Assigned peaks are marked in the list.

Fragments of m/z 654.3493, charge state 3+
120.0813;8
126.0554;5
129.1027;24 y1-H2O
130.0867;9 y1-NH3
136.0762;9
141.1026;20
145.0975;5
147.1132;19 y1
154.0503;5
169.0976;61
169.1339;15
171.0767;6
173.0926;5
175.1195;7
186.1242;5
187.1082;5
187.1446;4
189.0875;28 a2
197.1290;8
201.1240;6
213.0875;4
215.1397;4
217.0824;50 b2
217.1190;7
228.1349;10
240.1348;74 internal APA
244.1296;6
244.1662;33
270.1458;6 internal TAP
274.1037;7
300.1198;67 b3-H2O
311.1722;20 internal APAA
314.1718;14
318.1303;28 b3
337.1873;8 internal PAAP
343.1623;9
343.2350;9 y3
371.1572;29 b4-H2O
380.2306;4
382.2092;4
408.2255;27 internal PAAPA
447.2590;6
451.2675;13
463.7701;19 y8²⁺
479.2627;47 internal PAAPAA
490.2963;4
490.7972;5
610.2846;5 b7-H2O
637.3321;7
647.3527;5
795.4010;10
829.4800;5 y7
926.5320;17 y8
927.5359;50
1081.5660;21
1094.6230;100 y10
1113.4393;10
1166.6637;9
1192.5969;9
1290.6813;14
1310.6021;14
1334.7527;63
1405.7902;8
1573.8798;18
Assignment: SETAPAAPAAPAPAEK[Carbamidomethyl]TPVK
How sure: 0.25
Close rivals: SETAPAAPAAPAPAE[Carbamidomethyl]KTPVK - 0.15

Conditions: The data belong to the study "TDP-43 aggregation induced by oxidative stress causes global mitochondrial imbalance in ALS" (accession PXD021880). Taxonomy: Mus musculus. Proteins were cut into peptides with trypsin. Acquired on Q Exactive HF. Fragment m/z values are singly charged equivalents where a charge could be assigned, and as recorded otherwise.